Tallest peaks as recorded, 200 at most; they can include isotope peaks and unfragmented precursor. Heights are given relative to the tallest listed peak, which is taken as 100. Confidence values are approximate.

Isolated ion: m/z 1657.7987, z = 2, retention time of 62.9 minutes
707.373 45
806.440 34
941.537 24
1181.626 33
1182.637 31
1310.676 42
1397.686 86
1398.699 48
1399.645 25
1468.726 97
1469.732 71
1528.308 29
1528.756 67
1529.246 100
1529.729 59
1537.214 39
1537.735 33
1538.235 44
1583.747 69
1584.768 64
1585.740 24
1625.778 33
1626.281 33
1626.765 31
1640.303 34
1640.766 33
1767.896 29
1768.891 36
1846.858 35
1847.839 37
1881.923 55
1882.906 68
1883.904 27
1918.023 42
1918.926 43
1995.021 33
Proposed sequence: LQQGDGGSLEM[+15.9949]TSLNLADASEFEVVFLADNK (probable)
Molecular formula: C142H224N36O53S
Mass error: +5.1 ppm
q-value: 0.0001
Observed mass: 3313.583 Da
Order not fixed by the main ion series: L1-Q2, Q3-S13, L16-A17, F22-V24, F26-K31
Identified fragments:
* 707.373 = y6
* 806.440 = y7
* 1181.626 = y10
* 1310.676 = y11
* 1397.686 = y12
* 1468.726 = y13
* 1583.747 = y14
* 1767.896 = y16
* 1881.923 = y17
* 1995.021 = y18
* 1537.214 = y29^2
* 1846.858 = b18
* 1182.637 = y10 isotope
* 1398.699 = y12 isotope
* 1469.732 = y13 isotope
* 1768.891 = y16 isotope

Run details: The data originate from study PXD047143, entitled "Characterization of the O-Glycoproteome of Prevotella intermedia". Sample species: Prevotella intermedia ATCC 25611 = DSM 20706. The sample: strain: ATCC 25611. Cleaved with trypsin. Analysis was carried out on Orbitrap Fusion Lumos.